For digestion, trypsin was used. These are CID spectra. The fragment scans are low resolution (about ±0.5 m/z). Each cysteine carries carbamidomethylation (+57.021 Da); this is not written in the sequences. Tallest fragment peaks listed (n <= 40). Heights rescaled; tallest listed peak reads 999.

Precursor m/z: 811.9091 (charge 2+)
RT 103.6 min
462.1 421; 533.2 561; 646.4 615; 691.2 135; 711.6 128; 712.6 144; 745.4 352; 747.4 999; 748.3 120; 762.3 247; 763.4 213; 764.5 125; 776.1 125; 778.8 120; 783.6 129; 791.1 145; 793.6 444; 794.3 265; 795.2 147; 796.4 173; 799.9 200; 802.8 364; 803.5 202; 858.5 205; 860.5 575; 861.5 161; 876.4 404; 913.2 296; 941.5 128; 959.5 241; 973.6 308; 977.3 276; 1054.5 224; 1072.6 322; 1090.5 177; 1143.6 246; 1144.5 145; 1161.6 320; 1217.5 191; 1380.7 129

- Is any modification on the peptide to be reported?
  No reportable modification.

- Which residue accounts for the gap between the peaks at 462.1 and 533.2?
  The gap amounts to 71.1; the matching residue is alanine (A) at residue mass 71.0.

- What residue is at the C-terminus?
  It is lysine (K).

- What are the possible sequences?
  ELYDELLTLADEAK (99%)

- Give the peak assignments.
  {"462.1": "y4", "533.2": "y5 +A", "646.4": "y6 +L", "747.4": "y7 +T", "860.5": "y8 +L", "973.6": "y9 +L", "1217.5": "y11 +DE", "1380.7": "y12 +Y", "691.2": "y12++", "763.4": "b6", "876.4": "b7 +L", "1090.5": "b9 +TL", "1161.6": "b10 +A", "745.4": "b6-H2O", "858.5": "b7-H2O", "959.5": "b8-H2O", "1072.6": "b9-H2O", "1143.6": "b10-H2O", "802.8": "prec-H2O++", "748.3": "y7 iso1", "764.5": "b6 iso1", "861.5": "y8 iso1", "1144.5": "b10-H2O iso1"}

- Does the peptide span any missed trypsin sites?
  No missed cleavages.

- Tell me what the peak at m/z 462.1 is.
  m/z 462.1 = y4; the last 4 residues (DEAK), charge 1+.